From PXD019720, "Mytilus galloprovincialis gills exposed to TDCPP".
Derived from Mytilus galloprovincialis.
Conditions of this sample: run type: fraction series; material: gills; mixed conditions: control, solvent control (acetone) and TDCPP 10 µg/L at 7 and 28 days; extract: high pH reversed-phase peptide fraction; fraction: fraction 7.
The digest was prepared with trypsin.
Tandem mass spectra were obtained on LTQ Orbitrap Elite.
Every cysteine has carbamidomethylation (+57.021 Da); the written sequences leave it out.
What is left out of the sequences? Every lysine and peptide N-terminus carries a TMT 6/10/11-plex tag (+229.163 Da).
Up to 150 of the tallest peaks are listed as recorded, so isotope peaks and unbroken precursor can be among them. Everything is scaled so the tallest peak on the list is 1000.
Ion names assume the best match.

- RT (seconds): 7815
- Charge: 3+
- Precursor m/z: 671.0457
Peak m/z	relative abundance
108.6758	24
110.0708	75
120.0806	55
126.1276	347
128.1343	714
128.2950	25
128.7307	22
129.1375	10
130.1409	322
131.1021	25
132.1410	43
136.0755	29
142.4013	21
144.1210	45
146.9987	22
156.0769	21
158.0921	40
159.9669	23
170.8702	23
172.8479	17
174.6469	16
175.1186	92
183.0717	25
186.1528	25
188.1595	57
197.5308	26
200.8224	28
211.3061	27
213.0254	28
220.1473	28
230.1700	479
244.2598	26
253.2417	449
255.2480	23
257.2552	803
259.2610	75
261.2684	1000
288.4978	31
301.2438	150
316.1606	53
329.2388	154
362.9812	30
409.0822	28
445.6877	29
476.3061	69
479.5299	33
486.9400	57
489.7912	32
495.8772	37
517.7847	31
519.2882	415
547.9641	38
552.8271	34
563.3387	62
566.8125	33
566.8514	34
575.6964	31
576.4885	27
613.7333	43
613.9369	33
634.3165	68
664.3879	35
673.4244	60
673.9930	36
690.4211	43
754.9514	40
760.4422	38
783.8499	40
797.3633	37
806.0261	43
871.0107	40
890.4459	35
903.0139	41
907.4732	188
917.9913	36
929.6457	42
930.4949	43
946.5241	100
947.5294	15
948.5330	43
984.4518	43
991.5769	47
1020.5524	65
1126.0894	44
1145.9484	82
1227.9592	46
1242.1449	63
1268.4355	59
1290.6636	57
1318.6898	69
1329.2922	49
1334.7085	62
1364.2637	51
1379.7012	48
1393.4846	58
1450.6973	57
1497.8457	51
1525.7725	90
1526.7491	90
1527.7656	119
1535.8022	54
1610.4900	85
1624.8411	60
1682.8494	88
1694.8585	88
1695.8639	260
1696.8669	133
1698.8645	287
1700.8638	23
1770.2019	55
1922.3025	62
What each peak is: 175.1186 -> y(1) | 519.2882 -> y(5) | 634.3165 -> y(6) | 991.5769 -> y(7) | 552.8271 -> y(8)++ | 1535.8022 -> y(12) | 329.2388 -> b(1) | 476.3061 -> b(2) | 563.3387 -> b(3) | 664.3879 -> b(4) | 907.4732 -> b(6) | 1020.5524 -> b(7) | 158.0921 -> y(1)-NH3 | 316.1606 -> y(3)-NH3 | 890.4459 -> b(6)-NH3 | 301.2438 -> a(1) | 120.0806 -> imm(F) | 230.1700 -> intact tag | 126.1276 -> reporter ion | 128.1343 -> reporter ion | 129.1375 -> reporter ion | 130.1409 -> reporter ion
Match: VFSTQDLKDSVTGR
Probability: 99%
Modifications: only the fixed ones | Formula: C82[13C]8H149N21[15N]2O28 | Calculated mass: 2010.1151 Da | Precursor mass error: +0.1 ppm | Bonds covered: 9 of 13 | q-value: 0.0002 | Order not fixed by the main ion series: Q5-D6, S10-G13